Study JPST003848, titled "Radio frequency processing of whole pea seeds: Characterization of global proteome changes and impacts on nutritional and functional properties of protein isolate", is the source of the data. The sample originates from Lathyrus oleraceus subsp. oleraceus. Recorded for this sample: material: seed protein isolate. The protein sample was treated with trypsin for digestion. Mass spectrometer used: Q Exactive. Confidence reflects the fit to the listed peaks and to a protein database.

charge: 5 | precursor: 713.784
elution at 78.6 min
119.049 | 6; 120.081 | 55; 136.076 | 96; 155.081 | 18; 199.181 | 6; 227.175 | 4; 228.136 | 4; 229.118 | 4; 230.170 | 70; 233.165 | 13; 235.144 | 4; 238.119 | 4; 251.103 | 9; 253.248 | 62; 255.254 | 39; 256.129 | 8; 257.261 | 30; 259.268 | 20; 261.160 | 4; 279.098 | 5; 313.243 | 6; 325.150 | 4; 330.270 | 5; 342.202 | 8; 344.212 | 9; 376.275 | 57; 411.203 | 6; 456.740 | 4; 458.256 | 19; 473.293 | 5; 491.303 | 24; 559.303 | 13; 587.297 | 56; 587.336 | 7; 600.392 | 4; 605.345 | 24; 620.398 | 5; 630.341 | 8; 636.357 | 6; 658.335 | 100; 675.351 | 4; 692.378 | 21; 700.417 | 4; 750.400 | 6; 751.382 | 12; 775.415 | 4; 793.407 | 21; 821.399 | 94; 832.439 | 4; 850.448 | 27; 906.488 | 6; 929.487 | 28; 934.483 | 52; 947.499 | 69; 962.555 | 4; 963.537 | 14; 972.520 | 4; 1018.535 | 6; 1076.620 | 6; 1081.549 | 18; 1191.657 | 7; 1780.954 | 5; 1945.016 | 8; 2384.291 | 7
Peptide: [+229.1629]-NNEAYLFINDK[+229.1629]YVLLDYAPGTSNDK[+229.1629]
How sure: confident
Close rivals: none
Mods: a TMT 6/10/11-plex tag on the N-terminus, a TMT 6/10/11-plex tag on K11 and a TMT 6/10/11-plex tag on K25; Formula: C154[13C]12H253N34[15N]3O49; Calculated monoisotopic mass: 3563.8756 Da; Intensity explained: 81%; Bonds covered: 17 of 24; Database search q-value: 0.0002; Order not fixed by the main ion series: I8-K11, V13-D16, G20-T21
Labelled peaks: 376.275 [y1] | 491.303 [y2] | 605.345 [y3] | 692.378 [y4] | 850.448 [y6] | 947.499 [y7] | 1018.535 [y8] | 344.212 [b1] | 458.256 [b2] | 587.297 [b3] | 658.335 [b4] | 821.399 [b5] | 934.483 [b6] | 1081.549 [b7] | 1780.954 [b11] | 972.520 [b12++] | 2384.291 [b16] | 473.293 [y2-H2O] | 587.336 [y3-H2O] | 675.351 [y4-NH3] | 775.415 [y5-H2O] | 832.439 [y6-H2O] | 929.487 [y7-H2O] | 559.303 [a3] | 630.341 [a4] | 793.407 [a5] | 906.488 [a6] | 155.081 [internal PG] | 199.181 [internal LL-CO] | 227.175 [internal LL] | 228.136 [internal IN] | 229.118 [internal LD] | 233.165 [internal LF-CO] | 238.119 [internal PGT-H2O] | 251.103 [internal DY-CO] | 256.129 [internal PGT] | 261.160 [internal LF] | 279.098 [internal DY] | 342.202 [internal LLD] | 620.398 [internal K[+229.1629]YV] | 636.357 [internal DK[+229.1629]Y] | 700.417 [internal INDK[+229.1629]] | 750.400 [internal NDK[+229.1629]Y] | 120.081 [imm(F)] | 136.076 [imm(Y)] | 230.170 [tag ion]